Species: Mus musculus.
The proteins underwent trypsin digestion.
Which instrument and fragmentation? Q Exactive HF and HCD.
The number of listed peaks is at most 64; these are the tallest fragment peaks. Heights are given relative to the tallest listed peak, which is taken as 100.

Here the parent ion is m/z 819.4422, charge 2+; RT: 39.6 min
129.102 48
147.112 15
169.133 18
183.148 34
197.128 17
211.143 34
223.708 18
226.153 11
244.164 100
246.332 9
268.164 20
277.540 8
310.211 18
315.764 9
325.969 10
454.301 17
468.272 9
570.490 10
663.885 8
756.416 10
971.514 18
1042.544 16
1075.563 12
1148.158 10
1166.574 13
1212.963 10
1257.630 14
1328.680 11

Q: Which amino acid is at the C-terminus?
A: Lysine [K].

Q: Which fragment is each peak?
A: 147.112 is y1 +K, 244.164 is y2 +P, 454.301 is y4 +PI, 756.416 is y8, 971.514 is y10 +SQ, 1042.544 is y11 +A, 1257.630 is y13 +SQ, 1328.680 is y14 +A, 211.143 is b2 +LP, 310.211 is b3 +V, 468.272 is b5 +AS, 129.102 is y1-H2O, 226.153 is y2-H2O, 1166.574 is b13-H2O, 183.148 is a2, 169.133 is int. PV-CO, 197.128 is int. PV, 268.164 is int. PVA

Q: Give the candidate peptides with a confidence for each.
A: LPVASQASQGTGSPIPK - high

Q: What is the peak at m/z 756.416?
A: The signal at m/z 756.416 is annotated y8: the last 8 residues (GTGSPIPK), charge 1+.